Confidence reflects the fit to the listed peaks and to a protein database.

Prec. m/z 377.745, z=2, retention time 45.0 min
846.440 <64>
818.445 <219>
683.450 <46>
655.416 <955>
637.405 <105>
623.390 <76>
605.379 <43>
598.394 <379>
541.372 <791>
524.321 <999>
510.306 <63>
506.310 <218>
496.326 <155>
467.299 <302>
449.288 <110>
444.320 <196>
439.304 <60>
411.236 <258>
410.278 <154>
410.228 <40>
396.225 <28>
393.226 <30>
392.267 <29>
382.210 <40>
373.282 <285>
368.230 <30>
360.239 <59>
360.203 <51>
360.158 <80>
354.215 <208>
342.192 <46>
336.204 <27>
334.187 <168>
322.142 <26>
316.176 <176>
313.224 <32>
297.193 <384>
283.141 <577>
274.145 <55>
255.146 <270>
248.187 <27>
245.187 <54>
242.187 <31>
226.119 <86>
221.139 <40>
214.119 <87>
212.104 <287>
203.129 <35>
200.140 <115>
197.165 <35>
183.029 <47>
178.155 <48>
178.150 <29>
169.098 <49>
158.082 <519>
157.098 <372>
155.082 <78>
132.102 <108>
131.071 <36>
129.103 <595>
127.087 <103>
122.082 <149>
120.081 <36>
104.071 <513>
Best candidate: VGGPAKLL
Confidence: 99%
Formula: C35H63N9O9
Monoisotopic mass: 753.4749 Da
Explained intensity: 51%
From protein: Mediator of DNA damage checkpoint protein 1 (MDC1, Q14676)
Location: 556-563
Organism: Homo sapiens
Neutral mass: 753.475 Da
Residues whose order the peaks leave open: none
Assignments: a2 = 129.103, y1 = 132.102, b2 = 157.098, internal GGP = 212.104, b3 = 214.119, internal GPA = 226.119, y2 = 245.187, internal GGPA = 283.141, internal PAK = 297.193, internal AKL = 313.224, a5 = 354.215, y3 = 373.282, b5 = 382.210, internal PAKL = 410.278, y4 = 444.320, b6 = 510.306, y5 = 541.372, y6 = 598.394, b7-H2O = 605.379, b7 = 623.390, y7 = 655.416

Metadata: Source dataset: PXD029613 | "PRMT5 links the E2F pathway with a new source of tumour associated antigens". Sample species: Homo sapiens. Experimental condition: strain: HCT116; material: colon cancer cells. No protease was added before measurement. MS/MS acquired on Orbitrap Fusion Lumos.